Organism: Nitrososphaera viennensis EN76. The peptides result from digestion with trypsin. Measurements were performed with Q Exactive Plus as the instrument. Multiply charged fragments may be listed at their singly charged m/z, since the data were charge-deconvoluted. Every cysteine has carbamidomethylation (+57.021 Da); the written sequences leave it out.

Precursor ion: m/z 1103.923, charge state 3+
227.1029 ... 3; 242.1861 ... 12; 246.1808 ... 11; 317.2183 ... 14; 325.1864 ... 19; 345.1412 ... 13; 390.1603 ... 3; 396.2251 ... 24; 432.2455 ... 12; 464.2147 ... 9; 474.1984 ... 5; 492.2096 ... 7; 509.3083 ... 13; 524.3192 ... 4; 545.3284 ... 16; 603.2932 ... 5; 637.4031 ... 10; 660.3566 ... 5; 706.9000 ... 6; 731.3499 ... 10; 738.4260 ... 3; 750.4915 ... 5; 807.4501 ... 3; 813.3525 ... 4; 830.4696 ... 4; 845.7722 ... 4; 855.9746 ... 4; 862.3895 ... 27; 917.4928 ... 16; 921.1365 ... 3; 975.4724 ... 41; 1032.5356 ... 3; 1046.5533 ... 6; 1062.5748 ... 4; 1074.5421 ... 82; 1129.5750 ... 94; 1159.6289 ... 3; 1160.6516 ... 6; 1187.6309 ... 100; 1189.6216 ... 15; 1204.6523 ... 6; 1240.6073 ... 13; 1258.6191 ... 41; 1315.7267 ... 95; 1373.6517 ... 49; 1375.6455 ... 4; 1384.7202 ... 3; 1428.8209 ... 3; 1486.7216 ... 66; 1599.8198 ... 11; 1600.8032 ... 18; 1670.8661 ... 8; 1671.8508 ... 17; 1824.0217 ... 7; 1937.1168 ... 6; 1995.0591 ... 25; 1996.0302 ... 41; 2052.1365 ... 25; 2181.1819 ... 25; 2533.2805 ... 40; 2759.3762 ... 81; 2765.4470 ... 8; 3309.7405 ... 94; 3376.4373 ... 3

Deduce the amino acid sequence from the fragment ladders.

With a charge of 3+, the precursor at m/z 1103.923 amounts to 3308.747 Da as a neutral molecule.

The y series goes from the C-terminus, and its starting value is water plus a proton (19.018):
y2 246.1808: +227.1630 = a gap (could be K + V, in either order)
y3 317.2183: +71.0375 = A
y4 432.2455: +115.0272 = D
y5 545.3284: +113.0829 = L/I
y6 660.3566: +115.0282 = D
y8 830.4696: +170.1130 = a gap (could be A + V, or G + L/I, in either order)
y9 917.4928: +87.0232 = S
y10 1032.5356: +115.0428 = D
y11 1129.5750: +97.0394 = P
y12 1258.6191: +129.0441 = E
y13 1373.6517: +115.0326 = D
y14 1486.7216: +113.0699 = L/I
y15 1599.8198: +113.0982 = L/I
y16 1670.8661: +71.0463 = A
y 1995.0591: +324.1930 = a stretch of undetermined residues
Spacing between the final y ion and MH+: 1314.70 = a stretch of undetermined residues

b ladder from the N-terminus, baseline proton = 1.007:
b 603.2932: +602.2859 = a stretch of undetermined residues
b 731.3499: +128.0567 = Q
b 862.3895: +131.0396 = M
b 975.4724: +113.0829 = L/I
b 1074.5421: +99.0697 = V
b 1187.6309: +113.0888 = L/I
b 1315.7267: +128.0958 = K
b 1824.0217: +508.2950 = a stretch of undetermined residues
b 1937.1168: +113.0951 = L/I
b 2052.1365: +115.0197 = D
b 2181.1819: +129.0454 = E

These singly charged ions give only part of the sequence: <gap 602.2859>QMLVLK<gap 324.1930>ALLDEPDS<gap 170.1130>DLDA<gap 227.1630>. Read L as L or I.

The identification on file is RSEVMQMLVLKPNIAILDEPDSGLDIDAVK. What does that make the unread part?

602.2859: RSEVM, 602.285 by calculation
324.1930: PNI, 324.180 by calculation
170.1130: GL, 170.106 by calculation
227.1630: VK, 227.163 by calculation
Calculated mass 3308.736 Da; observed 3308.747 Da.

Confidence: confident, 99%
Ion assignments: 227.1029 = int EP; 242.1861 = int LK; 246.1808 = y2; 317.2183 = y3; 325.1864 = int PNI; 396.2251 = int PNIA; 432.2455 = y4; 509.3083 = int PNIAI; 545.3284 = y5; 603.2932 = b5; 660.3566 = y6; 706.9000 = b12(2+); 731.3499 = b6; 830.4696 = y8; 855.9746 = b15(2+); 862.3895 = b7; 917.4928 = y9; 975.4724 = b8; 1032.5356 = y10; 1046.5533 = a9; 1074.5421 = b9; 1129.5750 = y11; 1159.6289 = y22-NH3(2+); 1187.6309 = b10; 1240.6073 = y12-H2O; 1258.6191 = y12; 1315.7267 = b11; 1373.6517 = y13; 1486.7216 = y14; 1599.8198 = y15; 1670.8661 = y16; 1824.0217 = b16; 1937.1168 = b17; 1995.0591 = y19; 2052.1365 = b18; 2181.1819 = b19; 2765.4470 = b25; 3309.7405 = parent